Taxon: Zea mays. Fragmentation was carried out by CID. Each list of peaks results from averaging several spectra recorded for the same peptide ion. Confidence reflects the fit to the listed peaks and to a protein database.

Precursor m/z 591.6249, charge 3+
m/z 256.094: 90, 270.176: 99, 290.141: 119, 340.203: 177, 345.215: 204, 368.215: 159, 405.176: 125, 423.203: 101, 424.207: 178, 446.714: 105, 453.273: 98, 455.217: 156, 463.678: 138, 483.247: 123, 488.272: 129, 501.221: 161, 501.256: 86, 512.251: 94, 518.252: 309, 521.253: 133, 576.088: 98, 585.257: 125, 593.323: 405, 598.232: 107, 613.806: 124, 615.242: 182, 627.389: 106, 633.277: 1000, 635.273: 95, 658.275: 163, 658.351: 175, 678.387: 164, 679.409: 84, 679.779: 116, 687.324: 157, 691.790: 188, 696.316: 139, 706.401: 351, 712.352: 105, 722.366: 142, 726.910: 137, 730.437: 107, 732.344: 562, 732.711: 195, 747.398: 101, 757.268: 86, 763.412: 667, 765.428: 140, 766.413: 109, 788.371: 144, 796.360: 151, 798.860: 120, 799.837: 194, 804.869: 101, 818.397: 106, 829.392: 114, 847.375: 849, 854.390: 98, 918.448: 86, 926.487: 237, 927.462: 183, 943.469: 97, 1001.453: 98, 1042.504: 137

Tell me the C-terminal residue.
R, arginine.

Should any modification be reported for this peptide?
The answer is no.

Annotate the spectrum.
y2 +DR (290.141), y3 +D (405.176), y4 +I (518.252), y5 +D (633.277), y6 +V (732.344), y7 +D (847.375), y7^2 (424.207), b3 +WHV (423.203), b5 +LG (593.323), b6 +L (706.401), b7 +G (763.412), b8 +Y (926.487), b9^2 +D (521.253), y4-17 (501.221), y7-18 (829.392), b9-18^2 (512.251), int. VLG (270.176)

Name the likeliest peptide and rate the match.
WHVLGLGYDVDIDDR, probability 99%

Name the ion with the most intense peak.
The peak at m/z 633.277 is the ion y5, which here means the last 5 residues (DIDDR), charge 1+.